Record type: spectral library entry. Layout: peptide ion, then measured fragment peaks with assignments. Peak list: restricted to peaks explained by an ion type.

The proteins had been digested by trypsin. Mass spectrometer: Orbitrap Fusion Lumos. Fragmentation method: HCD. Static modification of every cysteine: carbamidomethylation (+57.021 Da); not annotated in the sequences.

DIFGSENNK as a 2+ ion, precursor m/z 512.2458
(120.082 0.314) [imm F], (129.104 0.212) [y1-18], (130.087 0.057) [y1-17], (147.114 0.109) [y1],
(201.125 1.000) [a2], (205.099 0.053) [internal FG], (217.083 0.042) [internal SE], (229.120 0.167) [b2],
(261.157 0.056) [y2], (358.175 0.059) [b3-18], (375.202 0.098) [y3], (389.182 0.037) [y7-18(2+)],
(504.242 0.039) [y4], (591.278 0.162) [y5], (630.292 0.048) [y6-18], (631.275 0.036) [b6-18],
(648.300 0.480) [y6], (777.362 0.039) [y7-18], (778.347 0.040) [y7-17], (795.371 0.572) [y7]
ID confidence: 99%

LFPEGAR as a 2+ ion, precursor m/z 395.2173
(120.082 0.740) [imm F], (158.094 0.081) [y1-17], (175.121 0.313) [y1], (199.109 0.128) [internal PE-28],
(217.135 0.051) [internal FP-28], (227.105 0.086) [internal PE], (233.167 0.387) [a2], (245.130 0.035) [internal FP],
(261.161 0.031) [b2], (265.143 0.369) [y5(2+)], (284.128 0.051) [internal PEG], (286.155 0.049) [y3-17],
(303.180 0.386) [y3], (355.164 0.039) [internal PEGA], (374.175 0.029) [internal FPE], (414.214 0.044) [y4-18],
(432.224 0.462) [y4], (511.267 0.056) [y5-18], (512.251 0.082) [y5-17], (529.278 1.000) [y5],
(676.351 0.035) [y6]
ID confidence: 90%

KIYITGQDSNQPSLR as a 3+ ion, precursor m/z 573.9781
(136.077 0.094) [imm Y], (158.094 0.075) [y1-17], (175.121 0.139) [y1], (236.650 0.101) [y4(2+)],
(291.672 0.060) [y5-18(2+)], (301.119 0.052) [internal GQD], (375.239 0.128) [y3], (402.165 0.058) [internal TGQD],
(405.252 0.067) [b3], (472.292 1.000) [y4], (490.341 0.073) [a4], (518.338 0.112) [b4],
(583.326 0.103) [y5-17], (600.356 0.132) [y5], (619.389 0.082) [b5], (697.374 0.069) [y6-17],
(714.398 0.168) [y6], (801.429 0.099) [y7], (899.433 0.072) [y8-17], (916.457 0.132) [y8],
(919.500 0.100) [b8]
ID confidence: 99%

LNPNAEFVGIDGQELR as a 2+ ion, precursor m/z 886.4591
(120.081 0.086) [imm F], (158.093 0.046) [y1-17], (175.121 0.249) [y1], (184.110 0.094) [internal NP-28],
(186.089 0.074) [internal NA], (200.141 0.066) [a2], (211.109 0.070) [b2-17], (212.105 0.595) [internal NP],
(228.137 0.152) [b2], (230.115 0.066) [internal QE-28], (258.111 0.144) [internal QE], (283.142 0.478) [internal PNA],
(288.204 0.195) [y2], (315.133 0.083) [internal NAE], (348.158 0.038) [internal AEF], (371.194 0.038) [internal QEL],
(397.185 0.038) [internal NPNA], (412.186 0.367) [internal PNAE], (417.248 0.050) [y3], (422.206 0.049) [b4-17],
(462.203 0.039) [internal NAEF], (493.246 0.079) [b5-17], (559.255 0.140) [internal PNAEF], (585.303 0.036) [y5-17],
(602.332 1.000) [y5], (658.330 0.052) [internal PNAEFV], (717.358 0.328) [y6], (772.895 0.051) [y14(2+)],
(830.445 0.152) [y7], (870.446 0.065) [y8-17], (986.537 0.715) [y9], (1133.605 0.775) [y10],
(1244.644 0.066) [y11-18], (1262.651 0.376) [y11], (1333.683 0.330) [y12], (1447.742 0.110) [y13]
ID confidence: 99%

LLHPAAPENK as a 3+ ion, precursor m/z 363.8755
(110.072 0.802) [imm H], (129.103 0.737) [y1-18], (130.087 0.139) [y1-17], (147.113 0.180) [y1],
(235.121 0.229) [y4-18(2+)], (244.131 0.237) [y4(2+)], (261.158 0.587) [y2], (346.225 0.147) [b3-18],
(372.190 0.275) [y3-18], (390.198 0.180) [y3], (487.255 1.000) [y4], (532.326 0.222) [b5],
(558.290 0.263) [y5], (726.380 0.573) [y7]
ID confidence: 98%